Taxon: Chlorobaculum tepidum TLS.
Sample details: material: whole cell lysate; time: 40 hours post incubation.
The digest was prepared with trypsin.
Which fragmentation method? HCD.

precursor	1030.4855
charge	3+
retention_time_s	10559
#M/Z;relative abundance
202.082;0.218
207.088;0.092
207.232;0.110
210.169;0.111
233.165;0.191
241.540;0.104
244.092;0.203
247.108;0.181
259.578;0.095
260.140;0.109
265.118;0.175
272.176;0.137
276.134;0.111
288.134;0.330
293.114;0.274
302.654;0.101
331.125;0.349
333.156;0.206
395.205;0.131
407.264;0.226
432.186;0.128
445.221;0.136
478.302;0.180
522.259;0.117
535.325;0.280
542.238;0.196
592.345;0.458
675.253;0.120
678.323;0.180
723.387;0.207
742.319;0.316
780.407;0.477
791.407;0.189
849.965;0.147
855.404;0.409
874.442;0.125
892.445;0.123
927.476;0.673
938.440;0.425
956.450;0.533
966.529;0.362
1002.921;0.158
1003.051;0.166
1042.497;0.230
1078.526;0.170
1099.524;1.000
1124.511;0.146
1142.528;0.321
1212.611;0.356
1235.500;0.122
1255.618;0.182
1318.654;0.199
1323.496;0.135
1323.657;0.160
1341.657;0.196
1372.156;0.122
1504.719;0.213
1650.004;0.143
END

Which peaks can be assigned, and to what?
y3	407.264
y4	478.302
y5	535.325
y6	592.345
y7	723.387
y8	780.407
y9	927.476
y10	1042.497
y11	1099.524
y12	1212.611
y13	1341.657
y14	1504.719
b4	395.205
b5	542.238
b7	742.319
b8	855.404
b9	956.450
b10	1142.528
b11	1255.618
b7-CH4SO	678.323
b8-CH4SO	791.407
b9-H2O	938.440
b10-CH4SO	1078.526
b10-H2O	1124.511
internal SN	202.082
internal NE	244.092
internal TW-CO	260.140
internal EY-CO	265.118
internal GAF	276.134
internal TW	288.134
internal EY	293.114
internal SNE	331.125
internal GGAF	333.156

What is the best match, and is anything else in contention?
{"GLSHM[Oxidation]AELTWISNEYELGDFGMGGAFIK": "very high, 99%"}

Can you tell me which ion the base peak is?
The peak at m/z 1099.524 is assigned to y11, which represents the last 11 residues (GDFGMGGAFIK), charge 1+.

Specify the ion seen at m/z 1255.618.
The signal at m/z 1255.618 is annotated b11: the first 11 residues (GLSHMAELTWI), charge 1+.

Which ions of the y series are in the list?
y3, y4, y5, y6, y7, y8, y9, y10, y11, y12, y13 and y14.

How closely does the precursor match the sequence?
Compared with the calculated m/z (1030.4843), the error amounts to +1.2 ppm.